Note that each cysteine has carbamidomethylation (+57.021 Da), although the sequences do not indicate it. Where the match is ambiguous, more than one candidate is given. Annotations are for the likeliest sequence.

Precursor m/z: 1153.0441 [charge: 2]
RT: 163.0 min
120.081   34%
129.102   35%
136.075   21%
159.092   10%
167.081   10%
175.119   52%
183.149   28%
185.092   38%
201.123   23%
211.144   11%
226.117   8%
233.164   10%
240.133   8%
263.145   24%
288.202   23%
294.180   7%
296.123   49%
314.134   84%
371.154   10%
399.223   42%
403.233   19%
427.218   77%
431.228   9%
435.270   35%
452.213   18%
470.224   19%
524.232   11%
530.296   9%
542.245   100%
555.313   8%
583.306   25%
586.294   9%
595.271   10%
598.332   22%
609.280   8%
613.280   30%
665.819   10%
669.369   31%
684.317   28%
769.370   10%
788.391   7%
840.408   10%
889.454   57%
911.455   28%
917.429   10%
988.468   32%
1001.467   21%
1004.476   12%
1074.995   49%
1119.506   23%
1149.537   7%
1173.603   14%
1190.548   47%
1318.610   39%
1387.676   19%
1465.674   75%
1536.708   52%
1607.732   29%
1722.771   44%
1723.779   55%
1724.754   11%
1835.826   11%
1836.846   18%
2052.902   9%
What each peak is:
175.119 y1
288.202 y2
435.270 y3
598.332 y4
669.369 y5
889.454 y7
1004.476 y8
1190.548 y10
1318.610 y11
1465.674 y12
1536.708 y13
1607.732 y14
1722.771 y15
1074.995 y19(2+)
470.224 b5
583.306 b6
769.370 b8
840.408 b9
452.213 b5-H2O
129.102 a2
555.313 a6
167.081 int. PS-H2O
185.092 int. PS
296.123 int. PSE-H2O
314.134 int. PSE
427.218 int. PSEI
542.245 int. PSEID
613.280 int. PSEIDA
120.081 Imm-F
136.075 Imm-Y
1723.779 y15 M+1
Best match: GVPSEIDAAFQDADGYAYFLR, probability 0.98
Mods: none
Formula: C105H149N25O34
Protein: Stromelysin-3 (MMP11, P24347)
Protein positions: 431-451
Order not fixed by the main ion series: G1-V2, P3-E5, D12-A13, G15-Y16

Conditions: The biological source of the sample is Homo sapiens. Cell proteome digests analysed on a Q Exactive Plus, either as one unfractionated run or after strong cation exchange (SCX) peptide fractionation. The sample: method: strong cation exchange fractionation; extract: strong cation exchange peptide fraction; fraction: SCX fraction 5. Proteins were cut into peptides with trypsin. Fragmentation was done with HCD.